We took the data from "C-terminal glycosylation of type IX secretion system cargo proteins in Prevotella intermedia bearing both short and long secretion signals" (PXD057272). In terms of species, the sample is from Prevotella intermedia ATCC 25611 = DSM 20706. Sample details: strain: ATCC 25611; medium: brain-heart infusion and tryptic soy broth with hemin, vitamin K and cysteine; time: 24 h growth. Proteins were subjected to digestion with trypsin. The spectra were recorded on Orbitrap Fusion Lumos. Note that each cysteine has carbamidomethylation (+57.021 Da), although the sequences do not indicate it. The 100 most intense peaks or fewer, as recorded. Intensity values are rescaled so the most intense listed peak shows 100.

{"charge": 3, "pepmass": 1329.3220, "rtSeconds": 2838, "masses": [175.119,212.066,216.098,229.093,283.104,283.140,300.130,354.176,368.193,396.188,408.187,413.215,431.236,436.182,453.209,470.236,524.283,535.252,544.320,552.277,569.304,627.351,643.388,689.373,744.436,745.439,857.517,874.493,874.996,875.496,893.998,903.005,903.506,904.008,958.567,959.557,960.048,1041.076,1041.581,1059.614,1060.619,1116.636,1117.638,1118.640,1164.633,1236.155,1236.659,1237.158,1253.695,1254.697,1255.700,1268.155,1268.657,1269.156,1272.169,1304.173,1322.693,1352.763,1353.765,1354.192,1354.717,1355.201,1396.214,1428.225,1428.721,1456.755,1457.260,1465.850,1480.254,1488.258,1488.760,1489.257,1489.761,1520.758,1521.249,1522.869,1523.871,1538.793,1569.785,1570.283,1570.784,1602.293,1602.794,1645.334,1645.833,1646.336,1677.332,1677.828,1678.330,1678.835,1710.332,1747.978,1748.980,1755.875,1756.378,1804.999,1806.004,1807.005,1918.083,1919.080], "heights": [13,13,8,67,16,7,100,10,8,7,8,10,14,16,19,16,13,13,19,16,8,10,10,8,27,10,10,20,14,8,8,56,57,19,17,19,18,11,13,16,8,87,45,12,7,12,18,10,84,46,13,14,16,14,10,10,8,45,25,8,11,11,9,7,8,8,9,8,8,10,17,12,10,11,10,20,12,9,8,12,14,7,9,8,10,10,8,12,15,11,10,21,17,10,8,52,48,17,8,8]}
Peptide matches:
1) NNALGVSQYGQM(ox)TAGSYM(ox)YIGPQGIVHGTTITVLNAAR - 0.99
PTMs: oxidation on M12 and oxidation on M18; Molecular formula: C172H273N49O56S2; Explained intensity: 75%; Cleavages seen: 24 of 37; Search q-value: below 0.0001; Source protein: Urocanate hydratase (hutU, A0A2A6EE48); Location: 196-233; Protein's organism: Prevotella intermedia; Measured neutral mass: 3984.944 Da
Fragment annotation: 175.12 -> y1; 212.07 -> b2-NH3; 216.10 -> internal SQ; 229.09 -> b2; 283.10 -> b3-NH3; 283.14 -> internal GPQ; 300.13 -> b3; 396.19 -> b4-NH3; 413.22 -> b4; 431.24 -> y4; 436.18 -> internal SQYG; 453.21 -> b5-NH3; 470.24 -> b5; 544.32 -> y5; 552.28 -> b6-NH3; 569.30 -> b6; 627.35 -> y12(2+); 643.39 -> y6; 744.44 -> y7; 745.44 -> y7 M+1; 857.52 -> y8; 874.49 -> y17(2+); 875.00 -> y17(2+) M+1; 875.50 -> y17(2+) M+2; 894.00 -> y18-H2O(2+); 903.01 -> y18(2+); 903.51 -> y18(2+) M+1; 904.01 -> y18(2+) M+2; 958.57 -> y9; 1041.08 -> y20(2+); 1041.58 -> y20(2+) M+1; 1059.61 -> y10; 1060.62 -> y10 M+1; 1116.64 -> y11; 1117.64 -> y11 M+1; 1118.64 -> y11 M+2; 1236.16 -> y24-CH4SO(2+); 1236.66 -> y24-CH4SO(2+) M+1; 1237.16 -> y24-CH4SO(2+) M+2; 1253.70 -> y12; 1254.70 -> y12 M+1; 1255.70 -> y12 M+2; 1268.16 -> y24(2+); 1268.66 -> y24(2+) M+1; 1269.16 -> y24(2+) M+2; 1352.76 -> y13; 1353.77 -> y13 M+1; 1354.19 -> y26(2+); 1465.85 -> y14; 1522.87 -> y15; 1523.87 -> y15 M+1; 1747.98 -> y17; 1748.98 -> y17 M+1; 1805.00 -> y18; 1806.00 -> y18 M+1; 1807.01 -> y18 M+2; 1918.08 -> y19; 1919.08 -> y19 M+1